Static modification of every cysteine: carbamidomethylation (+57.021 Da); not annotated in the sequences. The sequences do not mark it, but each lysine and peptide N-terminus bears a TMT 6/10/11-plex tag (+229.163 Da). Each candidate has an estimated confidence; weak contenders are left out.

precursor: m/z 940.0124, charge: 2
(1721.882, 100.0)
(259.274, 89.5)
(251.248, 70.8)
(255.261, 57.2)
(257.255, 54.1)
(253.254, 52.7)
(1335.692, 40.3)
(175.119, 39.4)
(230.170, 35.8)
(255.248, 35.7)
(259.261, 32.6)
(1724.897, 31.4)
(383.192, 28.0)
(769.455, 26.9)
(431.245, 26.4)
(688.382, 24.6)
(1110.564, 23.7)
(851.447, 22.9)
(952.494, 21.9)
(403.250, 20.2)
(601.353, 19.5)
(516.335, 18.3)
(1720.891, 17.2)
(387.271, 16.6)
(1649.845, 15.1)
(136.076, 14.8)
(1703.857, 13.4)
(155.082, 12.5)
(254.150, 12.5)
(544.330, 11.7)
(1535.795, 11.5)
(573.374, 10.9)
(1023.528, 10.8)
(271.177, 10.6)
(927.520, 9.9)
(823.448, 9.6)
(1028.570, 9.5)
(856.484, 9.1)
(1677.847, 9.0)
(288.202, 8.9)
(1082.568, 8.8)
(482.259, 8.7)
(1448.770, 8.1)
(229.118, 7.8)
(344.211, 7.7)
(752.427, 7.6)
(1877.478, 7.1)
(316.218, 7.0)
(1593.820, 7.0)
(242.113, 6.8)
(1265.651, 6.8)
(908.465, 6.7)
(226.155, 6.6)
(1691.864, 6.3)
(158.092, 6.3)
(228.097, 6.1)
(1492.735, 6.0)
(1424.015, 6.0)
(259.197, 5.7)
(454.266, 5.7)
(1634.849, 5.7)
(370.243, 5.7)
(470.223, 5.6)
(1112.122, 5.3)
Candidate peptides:
1. GGSIGSYTASPGVEVIR [0.99]
Modified residues: only the fixed ones; Matched intensity: 45%; Precursor neutral mass: 1878.010 Da; Order not fixed by the main ion series: G1-G2, P11-E14
Annotation: 1335.692: y13, 175.119: y1, 230.170: tag ion, 383.192: int. PGVE, 769.455: y7, 431.245: b3, 688.382: b6, 1110.564: b10, 851.447: b7, 952.494: b8, 403.250: a3, 601.353: b5, 516.335: a4, 387.271: y3, 136.076: imm. Y, 254.150: int. PGV, 544.330: b4, 1535.795: y15, 1023.528: b9, 271.177: y2-NH3, 927.520: y9, 823.448: a7, 1028.570: y10, 856.484: y8, 288.202: y2, 1082.568: a10, 482.259: int. PGVEV, 1448.770: y14, 344.211: b2, 752.427: y7-NH3, 316.218: a2, 242.113: int. SPG, 158.092: y1-NH3, 1492.735: b14, 259.197: a1, 370.243: y3-NH3

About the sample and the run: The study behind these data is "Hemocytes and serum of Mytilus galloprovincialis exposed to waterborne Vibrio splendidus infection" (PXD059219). The sample was prepared from Mytilus galloprovincialis. Recorded for this sample: run type: fraction series; material: hemocytes; tmt mix: 5 control and 5 Vibrio splendidus infected pools; fraction: high pH fraction 4. Digestion of the proteins employed trypsin. Measured on LTQ Orbitrap Elite.